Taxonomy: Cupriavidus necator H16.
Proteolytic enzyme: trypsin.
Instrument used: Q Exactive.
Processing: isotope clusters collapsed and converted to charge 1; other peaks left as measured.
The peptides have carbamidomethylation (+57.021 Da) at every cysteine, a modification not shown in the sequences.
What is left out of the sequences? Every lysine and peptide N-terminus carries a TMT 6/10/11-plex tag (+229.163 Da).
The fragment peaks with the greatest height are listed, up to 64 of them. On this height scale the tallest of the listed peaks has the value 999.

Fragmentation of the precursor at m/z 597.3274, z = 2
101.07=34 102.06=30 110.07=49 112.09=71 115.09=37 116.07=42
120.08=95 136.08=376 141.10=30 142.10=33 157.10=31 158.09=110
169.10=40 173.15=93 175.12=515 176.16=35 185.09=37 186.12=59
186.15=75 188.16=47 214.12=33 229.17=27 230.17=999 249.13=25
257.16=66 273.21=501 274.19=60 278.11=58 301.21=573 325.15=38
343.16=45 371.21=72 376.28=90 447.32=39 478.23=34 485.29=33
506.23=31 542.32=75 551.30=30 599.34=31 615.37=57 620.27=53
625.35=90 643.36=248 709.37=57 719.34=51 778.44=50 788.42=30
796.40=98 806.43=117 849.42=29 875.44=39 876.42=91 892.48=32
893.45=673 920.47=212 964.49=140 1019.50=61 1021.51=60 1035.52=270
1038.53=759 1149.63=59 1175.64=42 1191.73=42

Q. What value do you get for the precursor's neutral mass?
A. Take the m/z, subtract 1.00728, multiply what remains by 2, and you get 1192.640 Da.

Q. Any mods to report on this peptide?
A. The answer is no.

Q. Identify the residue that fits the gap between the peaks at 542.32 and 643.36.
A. The gap amounts to 101.04; the matching residue is threonine (T) at residue mass 101.05.

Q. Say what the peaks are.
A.
- 112.09: imm R-NH3
- 136.08: imm Y
- 157.10: internal PS-CO
- 158.09: y1-NH3
- 175.12: y1
- 185.09: internal PS
- 186.12: internal NV-CO
- 214.12: internal NV
- 230.17: tag ion
- 257.16: y2-NH3
- 273.21: a1
- 274.19: y2
- 278.11: internal YN
- 301.21: b1
- 343.16: internal PSGT
- 371.21: y3-NH3
- 478.23: internal TYNV
- 485.29: b3
- 506.23: internal PSGTY
- 542.32: b4
- 551.30: y4
- 615.37: a5
- 620.27: internal PSGTYN
- 625.35: b5-H2O
- 643.36: b5
- 709.37: y6
- 778.44: a6
- 788.42: b6-H2O
- 796.40: y7
- 806.43: b6
- 875.44: y8-H2O
- 876.42: y8-NH3
- 892.48: a7
- 893.45: y8
- 920.47: b7

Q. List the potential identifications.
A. APSGTYNVR, probability 99%